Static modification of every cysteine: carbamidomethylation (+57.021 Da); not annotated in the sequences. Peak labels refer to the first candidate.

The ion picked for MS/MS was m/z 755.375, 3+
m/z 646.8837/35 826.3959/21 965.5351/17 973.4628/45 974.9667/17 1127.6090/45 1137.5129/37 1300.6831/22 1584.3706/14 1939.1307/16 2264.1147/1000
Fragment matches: y18++ = 974.9667; b9 = 1127.6090; y11 = 1137.5129; precursor = 2264.1147
Proposed peptide: TK(hib)EIFTHLAPFSEVSDDGGK (low, 40%)
Observed mass: 2263.103 Da

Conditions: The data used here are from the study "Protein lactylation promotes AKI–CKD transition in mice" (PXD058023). The biological material was derived from Mus musculus. Experimental condition: material: kidney. Cleavage enzyme: trypsin. Spectra from timsTOF Pro. Where isotope peaks gave a fragment's charge, it was converted to its singly charged m/z.